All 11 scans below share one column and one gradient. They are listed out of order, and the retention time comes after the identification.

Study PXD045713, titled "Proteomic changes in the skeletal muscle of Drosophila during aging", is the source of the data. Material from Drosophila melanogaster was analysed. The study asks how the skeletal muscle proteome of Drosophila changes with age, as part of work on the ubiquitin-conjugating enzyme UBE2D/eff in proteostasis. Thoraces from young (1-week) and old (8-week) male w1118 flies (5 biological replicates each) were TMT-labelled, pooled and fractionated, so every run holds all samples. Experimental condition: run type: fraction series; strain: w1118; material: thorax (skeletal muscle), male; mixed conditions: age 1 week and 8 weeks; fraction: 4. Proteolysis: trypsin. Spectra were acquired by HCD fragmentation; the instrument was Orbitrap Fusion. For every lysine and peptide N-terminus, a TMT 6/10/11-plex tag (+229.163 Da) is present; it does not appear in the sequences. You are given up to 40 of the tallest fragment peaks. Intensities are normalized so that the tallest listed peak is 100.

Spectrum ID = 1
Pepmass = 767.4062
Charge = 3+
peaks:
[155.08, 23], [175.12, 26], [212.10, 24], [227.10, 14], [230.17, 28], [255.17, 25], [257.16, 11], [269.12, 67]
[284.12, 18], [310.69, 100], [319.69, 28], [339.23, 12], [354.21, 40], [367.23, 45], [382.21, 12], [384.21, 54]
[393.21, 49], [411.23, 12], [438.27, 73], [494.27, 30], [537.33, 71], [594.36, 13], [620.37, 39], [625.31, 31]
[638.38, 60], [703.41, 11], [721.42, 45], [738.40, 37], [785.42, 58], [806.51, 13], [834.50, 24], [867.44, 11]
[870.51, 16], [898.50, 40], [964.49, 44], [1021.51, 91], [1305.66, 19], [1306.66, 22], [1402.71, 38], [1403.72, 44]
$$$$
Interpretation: HAVTM(+15.99)LPGGGIGPELMGYVR
Confidence in the match: confident, 99%
Other possibilities: none in contention
Labelled peaks: internal-PG = 155.08, y1 = 175.12, internal-PGG = 212.10, internal-PE = 227.10, intact tag = 230.17, y2-17 = 257.16, internal-PGGG = 269.12, internal-GPE = 284.12, b4-18^2 = 310.69, b4^2 = 319.69, a1 = 339.23, b1 = 367.23, internal-PGGGI = 382.21, b5-18^2 = 384.21, b5^2 = 393.21, b2 = 438.27, y4 = 494.27, b3 = 537.33, b4-18 = 620.37, y5 = 625.31, b4 = 638.38, b5-64 = 721.42, y6 = 738.40, b5 = 785.42, b6-64 = 834.50, y7 = 867.44, a6 = 870.51, b6 = 898.50, y8 = 964.49, y9 = 1021.51, y13 = 1305.66, y13 isotope = 1306.66, y14 = 1402.71, y14 isotope = 1403.72
Eluted at 93.9 min

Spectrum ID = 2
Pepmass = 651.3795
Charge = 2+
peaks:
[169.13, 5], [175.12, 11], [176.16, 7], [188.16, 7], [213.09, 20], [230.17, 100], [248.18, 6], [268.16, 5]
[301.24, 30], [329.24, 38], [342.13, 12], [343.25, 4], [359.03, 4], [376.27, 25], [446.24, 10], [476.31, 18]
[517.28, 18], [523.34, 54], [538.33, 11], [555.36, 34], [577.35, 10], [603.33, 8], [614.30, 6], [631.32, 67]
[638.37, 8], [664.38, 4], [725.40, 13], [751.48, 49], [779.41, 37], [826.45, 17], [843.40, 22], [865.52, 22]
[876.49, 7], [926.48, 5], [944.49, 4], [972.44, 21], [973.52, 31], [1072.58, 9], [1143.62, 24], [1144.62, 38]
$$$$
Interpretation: VFTSDFK
Confidence in the match: confident, 99%
Other possibilities: none in contention
Labelled peaks: intact tag = 230.17, a1 = 301.24, b1 = 329.24, y1 = 376.27, b2 = 476.31, y2 = 523.34, b3 = 577.35, y3 = 638.37, b4 = 664.38, y4 = 725.40, b5 = 779.41, y5 = 826.45, b6 = 926.48, y6 = 973.52
Eluted at 70.1 min

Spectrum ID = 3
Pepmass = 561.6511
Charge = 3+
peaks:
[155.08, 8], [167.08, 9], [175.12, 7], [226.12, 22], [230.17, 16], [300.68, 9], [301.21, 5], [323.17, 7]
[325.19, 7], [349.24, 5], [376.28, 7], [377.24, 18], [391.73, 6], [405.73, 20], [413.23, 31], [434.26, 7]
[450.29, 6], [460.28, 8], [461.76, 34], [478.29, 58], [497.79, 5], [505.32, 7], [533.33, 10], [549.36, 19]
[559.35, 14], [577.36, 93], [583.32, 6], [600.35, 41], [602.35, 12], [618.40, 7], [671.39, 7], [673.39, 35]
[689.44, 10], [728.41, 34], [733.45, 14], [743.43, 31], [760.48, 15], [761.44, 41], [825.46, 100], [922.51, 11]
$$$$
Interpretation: FTVPSPPGAPQVTR
Confidence in the match: confident, 99%
Other possibilities: none in contention
Labelled peaks: internal-PG = 155.08, y1 = 175.12, internal-PQ = 226.12, intact tag = 230.17, y5^2 = 300.68, internal-PPGA = 323.17, internal-PQV = 325.19, a1 = 349.24, b1 = 377.24, y8^2 = 413.23, a2 = 450.29, b2-18 = 460.28, y9^2 = 461.76, b2 = 478.29, a3 = 549.36, b3-18 = 559.35, b3 = 577.36, y5-17 = 583.32, y5 = 600.35, y6 = 671.39, y7 = 728.41, a5 = 733.45, b5-18 = 743.43, b5 = 761.44, y8 = 825.46, y9 = 922.51
Likely also present: APGFAHLAALEK, 3+, precursor 561.67. Ions: y1 = 376.28, y2 = 505.32, b4 = 602.35, y3 = 618.40, b5 = 673.39, y4 = 689.44, y5 = 760.48
Eluted at 75.6 min

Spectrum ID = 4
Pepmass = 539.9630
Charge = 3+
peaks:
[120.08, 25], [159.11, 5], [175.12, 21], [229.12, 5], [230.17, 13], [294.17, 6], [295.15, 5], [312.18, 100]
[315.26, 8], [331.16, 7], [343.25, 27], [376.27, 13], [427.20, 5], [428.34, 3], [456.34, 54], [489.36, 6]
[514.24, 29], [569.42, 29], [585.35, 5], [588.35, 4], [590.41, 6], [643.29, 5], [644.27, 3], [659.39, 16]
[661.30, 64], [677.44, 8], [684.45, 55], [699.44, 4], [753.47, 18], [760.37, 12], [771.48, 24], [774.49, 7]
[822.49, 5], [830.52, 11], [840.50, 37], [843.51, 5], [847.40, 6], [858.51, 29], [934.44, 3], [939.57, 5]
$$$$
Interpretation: IILDSSVFSDHR
Confidence in the match: confident, 99%
Other possibilities: none in contention
Labelled peaks: F immonium = 120.08, y1 = 175.12, internal-LD = 229.12, intact tag = 230.17, y2-18 = 294.17, y2-17 = 295.15, y2 = 312.18, a1 = 315.26, y5^2 = 331.16, b1 = 343.25, y3 = 427.20, a2 = 428.34, b2 = 456.34, y4 = 514.24, b3 = 569.42, y5-18 = 643.29, y5-17 = 644.27, y5 = 661.30, b4 = 684.45, b5-18 = 753.47, y6 = 760.37, b5 = 771.48, a6 = 830.52, b6-18 = 840.50, y7 = 847.40, b6 = 858.51, y8 = 934.44, b7-18 = 939.57
Eluted at 82.0 min

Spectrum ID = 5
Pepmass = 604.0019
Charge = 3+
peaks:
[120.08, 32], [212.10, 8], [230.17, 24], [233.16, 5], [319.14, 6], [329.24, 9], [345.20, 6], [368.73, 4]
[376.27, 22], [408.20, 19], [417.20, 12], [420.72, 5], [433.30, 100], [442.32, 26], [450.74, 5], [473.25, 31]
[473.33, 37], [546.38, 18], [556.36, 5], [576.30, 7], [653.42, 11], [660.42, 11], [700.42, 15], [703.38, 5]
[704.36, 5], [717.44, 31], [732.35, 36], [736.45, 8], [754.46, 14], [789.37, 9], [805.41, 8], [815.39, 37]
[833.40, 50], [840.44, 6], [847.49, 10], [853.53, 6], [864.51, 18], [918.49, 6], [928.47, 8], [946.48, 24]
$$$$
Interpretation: DQMQTLFGNIGK
Confidence in the match: confident, 99%
Other possibilities: none in contention
Labelled peaks: F immonium = 120.08, intact tag = 230.17, internal-FGN = 319.14, b1 = 345.20, y1 = 376.27, y2 = 433.30, b2 = 473.25, y3 = 546.38, a3 = 576.30, y4 = 660.42, y5-17 = 700.42, a4 = 704.36, y5 = 717.44, b4 = 732.35, a5 = 805.41, b5-18 = 815.39, b5 = 833.40, y6-17 = 847.49, y6 = 864.51, a6 = 918.49, b6-18 = 928.47, b6 = 946.48
Eluted at 95.9 min

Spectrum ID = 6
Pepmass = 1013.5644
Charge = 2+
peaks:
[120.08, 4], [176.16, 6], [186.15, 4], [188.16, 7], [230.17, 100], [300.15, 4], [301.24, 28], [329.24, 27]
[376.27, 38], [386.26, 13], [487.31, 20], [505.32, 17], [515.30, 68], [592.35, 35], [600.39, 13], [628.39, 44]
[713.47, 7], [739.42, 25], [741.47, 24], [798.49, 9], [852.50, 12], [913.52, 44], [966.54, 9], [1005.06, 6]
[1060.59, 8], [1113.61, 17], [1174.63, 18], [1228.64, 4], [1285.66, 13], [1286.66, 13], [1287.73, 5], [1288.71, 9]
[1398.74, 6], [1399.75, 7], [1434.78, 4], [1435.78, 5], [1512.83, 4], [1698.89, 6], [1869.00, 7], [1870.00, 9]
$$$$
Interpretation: VGELLGDFNLFSEK
Confidence in the match: confident, 99%
Other possibilities: none in contention
Labelled peaks: F immonium = 120.08, intact tag = 230.17, internal-GEL = 300.15, a1 = 301.24, b1 = 329.24, y1 = 376.27, b2 = 386.26, a3 = 487.31, y2 = 505.32, b3 = 515.30, y3 = 592.35, a4 = 600.39, b4 = 628.39, a5 = 713.47, y4 = 739.42, b5 = 741.47, b6 = 798.49, y5 = 852.50, b7 = 913.52, y6 = 966.54, prec-17^2 = 1005.06, b8 = 1060.59, y7 = 1113.61, b9 = 1174.63, y8 = 1228.64, y9 = 1285.66, y9 isotope = 1286.66, y10 = 1398.74, y10 isotope = 1399.75, b11 = 1434.78, b11 isotope = 1435.78
Eluted at 140.8 min

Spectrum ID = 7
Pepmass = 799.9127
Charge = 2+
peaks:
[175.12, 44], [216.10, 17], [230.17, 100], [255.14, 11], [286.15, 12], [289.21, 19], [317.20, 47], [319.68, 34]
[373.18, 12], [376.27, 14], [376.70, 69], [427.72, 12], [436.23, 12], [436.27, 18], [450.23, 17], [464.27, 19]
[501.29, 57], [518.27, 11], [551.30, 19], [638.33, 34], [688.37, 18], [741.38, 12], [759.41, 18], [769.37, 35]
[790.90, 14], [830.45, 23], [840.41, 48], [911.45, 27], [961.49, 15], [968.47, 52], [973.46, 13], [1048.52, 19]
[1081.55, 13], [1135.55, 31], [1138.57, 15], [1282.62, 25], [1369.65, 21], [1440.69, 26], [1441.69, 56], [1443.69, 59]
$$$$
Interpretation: SFSSMAAGLGASQR
Confidence in the match: confident, 99%
Other possibilities: none in contention
Labelled peaks: y1 = 175.12, internal-SQ = 216.10, intact tag = 230.17, y2-17 = 286.15, a1 = 289.21, b1 = 317.20, y3-17 = 373.18, a2 = 436.27, b2 = 464.27, y5 = 518.27, b3 = 551.30, b4 = 638.33, y7 = 688.37, a5 = 741.38, y8 = 759.41, b5 = 769.37, prec-18^2 = 790.90, y9 = 830.45, b6 = 840.41, b7 = 911.45, y10 = 961.49, b8 = 968.47, y11 = 1048.52, b9 = 1081.55, y12 = 1135.55, b10 = 1138.57, y13 = 1282.62
Eluted at 58.6 min

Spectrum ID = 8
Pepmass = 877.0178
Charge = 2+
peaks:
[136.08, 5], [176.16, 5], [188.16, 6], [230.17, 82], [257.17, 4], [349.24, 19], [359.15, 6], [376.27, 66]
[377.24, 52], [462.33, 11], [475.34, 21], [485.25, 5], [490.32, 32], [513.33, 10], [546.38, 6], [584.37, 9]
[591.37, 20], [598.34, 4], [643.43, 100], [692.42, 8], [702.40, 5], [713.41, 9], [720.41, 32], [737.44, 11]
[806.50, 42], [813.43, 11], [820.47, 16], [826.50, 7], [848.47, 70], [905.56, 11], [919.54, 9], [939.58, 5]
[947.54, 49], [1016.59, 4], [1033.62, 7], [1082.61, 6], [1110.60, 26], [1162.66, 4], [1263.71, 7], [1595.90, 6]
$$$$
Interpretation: FITEQVYPAVK
Confidence in the match: confident, 99%
Other possibilities: none in contention
Labelled peaks: Y immonium = 136.08, intact tag = 230.17, a1 = 349.24, internal-TEQ = 359.15, y1 = 376.27, b1 = 377.24, a2 = 462.33, y2 = 475.34, b2 = 490.32, y3 = 546.38, b3 = 591.37, y4 = 643.43, a4 = 692.42, b4-18 = 702.40, b4 = 720.41, y5 = 806.50, a5 = 820.47, b5 = 848.47, y6 = 905.56, a6 = 919.54, b6 = 947.54, y7-17 = 1016.59, y7 = 1033.62, a7 = 1082.61, b7 = 1110.60, y8 = 1162.66, y9 = 1263.71
Eluted at 91.2 min

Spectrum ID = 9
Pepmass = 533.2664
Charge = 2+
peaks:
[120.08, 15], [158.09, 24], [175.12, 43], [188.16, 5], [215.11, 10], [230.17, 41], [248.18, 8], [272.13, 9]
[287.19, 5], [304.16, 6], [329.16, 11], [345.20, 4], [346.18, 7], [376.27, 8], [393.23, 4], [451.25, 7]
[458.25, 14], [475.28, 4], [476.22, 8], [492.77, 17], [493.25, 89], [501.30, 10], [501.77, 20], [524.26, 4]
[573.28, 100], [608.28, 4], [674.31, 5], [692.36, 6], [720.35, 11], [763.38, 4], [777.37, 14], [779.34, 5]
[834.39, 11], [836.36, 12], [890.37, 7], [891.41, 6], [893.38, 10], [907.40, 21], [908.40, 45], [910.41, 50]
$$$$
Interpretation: GGNDFGGGR
Confidence in the match: confident, 99%
Other possibilities: none in contention
Labelled peaks: F immonium = 120.08, y1-17 = 158.09, y1 = 175.12, y2-17 = 215.11, intact tag = 230.17, y3-17 = 272.13, b1 = 287.19, y4-17 = 329.16, y4 = 346.18, b3 = 458.25, y5-17 = 476.22, y5 = 493.25, prec-18^2 = 524.26, b4 = 573.28, y6 = 608.28, a5 = 692.36, b5 = 720.35, b6 = 777.37, y8 = 779.34, b7 = 834.39, b8 = 891.41
Eluted at 28.1 min

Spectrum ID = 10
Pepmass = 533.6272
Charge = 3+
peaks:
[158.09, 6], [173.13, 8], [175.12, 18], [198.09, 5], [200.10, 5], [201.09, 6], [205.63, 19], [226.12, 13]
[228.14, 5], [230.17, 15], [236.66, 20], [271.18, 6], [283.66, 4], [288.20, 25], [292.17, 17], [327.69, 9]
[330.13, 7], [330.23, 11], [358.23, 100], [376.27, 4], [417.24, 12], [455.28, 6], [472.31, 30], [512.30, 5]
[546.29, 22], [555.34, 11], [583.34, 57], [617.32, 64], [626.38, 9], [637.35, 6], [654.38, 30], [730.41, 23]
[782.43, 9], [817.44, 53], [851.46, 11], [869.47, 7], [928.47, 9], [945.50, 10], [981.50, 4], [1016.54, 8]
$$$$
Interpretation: QPQAQSLAEELR
Confidence in the match: confident, 99%
Other possibilities: none in contention
Labelled peaks: y1-17 = 158.09, y1 = 175.12, internal-QA = 200.10, internal-AE = 201.09, internal-PQ = 226.12, intact tag = 230.17, y2-17 = 271.18, y2 = 288.20, internal-AEE = 330.13, a1 = 330.23, b1 = 358.23, y3 = 417.24, b2 = 455.28, y4 = 546.29, a3 = 555.34, b3 = 583.34, y5 = 617.32, a4 = 626.38, b4-17 = 637.35, b4 = 654.38, y6 = 730.41, b5 = 782.43, y7 = 817.44, b6-18 = 851.46, b6 = 869.47, y8-17 = 928.47, y8 = 945.50, y9 = 1016.54
Eluted at 51.8 min

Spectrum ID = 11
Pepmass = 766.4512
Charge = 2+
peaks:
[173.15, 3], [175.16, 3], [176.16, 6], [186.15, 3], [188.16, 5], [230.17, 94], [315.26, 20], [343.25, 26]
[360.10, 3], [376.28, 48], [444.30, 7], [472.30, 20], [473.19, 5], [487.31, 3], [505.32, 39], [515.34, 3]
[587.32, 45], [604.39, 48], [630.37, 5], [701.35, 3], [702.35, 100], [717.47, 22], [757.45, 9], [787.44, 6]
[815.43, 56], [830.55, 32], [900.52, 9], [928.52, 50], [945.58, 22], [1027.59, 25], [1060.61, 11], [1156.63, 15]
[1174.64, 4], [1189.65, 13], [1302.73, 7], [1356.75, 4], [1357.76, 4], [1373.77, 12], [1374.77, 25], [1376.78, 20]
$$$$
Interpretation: LEDDLIVEK
Confidence in the match: confident, 99%
Other possibilities: none in contention
Labelled peaks: intact tag = 230.17, a1 = 315.26, b1 = 343.25, internal-EDD = 360.10, y1 = 376.28, a2 = 444.30, b2 = 472.30, internal-EDDL = 473.19, y2-18 = 487.31, y2 = 505.32, b3 = 587.32, y3 = 604.39, b4 = 702.35, y4 = 717.47, prec-18^2 = 757.45, a5 = 787.44, b5 = 815.43, y5 = 830.55, a6 = 900.52, b6 = 928.52, y6 = 945.58, b7 = 1027.59, y7 = 1060.61, b8 = 1156.63, y8 = 1189.65
Eluted at 82.5 min